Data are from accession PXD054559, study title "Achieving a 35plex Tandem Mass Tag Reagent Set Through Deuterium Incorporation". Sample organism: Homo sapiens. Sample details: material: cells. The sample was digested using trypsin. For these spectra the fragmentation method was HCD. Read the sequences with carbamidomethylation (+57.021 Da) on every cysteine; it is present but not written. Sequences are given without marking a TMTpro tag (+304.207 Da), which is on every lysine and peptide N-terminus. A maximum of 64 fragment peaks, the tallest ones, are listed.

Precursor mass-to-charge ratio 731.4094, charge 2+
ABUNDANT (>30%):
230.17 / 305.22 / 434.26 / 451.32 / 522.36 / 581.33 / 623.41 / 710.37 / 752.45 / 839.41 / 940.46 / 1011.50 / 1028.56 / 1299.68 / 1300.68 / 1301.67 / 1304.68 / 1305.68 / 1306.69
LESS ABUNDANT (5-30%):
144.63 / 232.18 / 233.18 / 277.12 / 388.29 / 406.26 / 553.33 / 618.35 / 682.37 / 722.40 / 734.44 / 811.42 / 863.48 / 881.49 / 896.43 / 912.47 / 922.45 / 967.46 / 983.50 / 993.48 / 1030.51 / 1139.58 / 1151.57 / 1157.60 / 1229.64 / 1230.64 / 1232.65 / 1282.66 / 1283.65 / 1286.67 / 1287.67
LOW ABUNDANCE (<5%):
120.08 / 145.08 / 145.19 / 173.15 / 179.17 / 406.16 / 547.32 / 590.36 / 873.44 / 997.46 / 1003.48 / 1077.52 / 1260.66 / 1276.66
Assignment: EFEETAK (99%)
Elemental formula: C53[13C]14H106N10[15N]4O21
Precursor mass error: +2.4 ppm
Share of listed intensity explained: 52%
Bond coverage: 6 of 6
Protein: Baculoviral IAP repeat-containing protein 5 (BIRC5, O15392)
Position in protein: 123-129
Measured neutral mass: 1460.804 Da
Residues whose order the peaks leave open: none
Peak identities:
Imm-F: 120.08
int(FE): 277.12
intact tag: 305.22
int(FEE): 406.16
a1: 406.26
b1: 434.26
y1: 451.32
y2: 522.36
a2: 553.33
b2: 581.33
y3: 623.41
a3: 682.37
b3: 710.37
precursor-H2O++: 722.40
y4-H2O: 734.44
y4: 752.45
a4: 811.42
b4: 839.41
y5-H2O: 863.48
y5: 881.49
a5: 912.47
b5-H2O: 922.45
b5: 940.46
a6: 983.50
b6-H2O: 993.48
b6: 1011.50
y6: 1028.56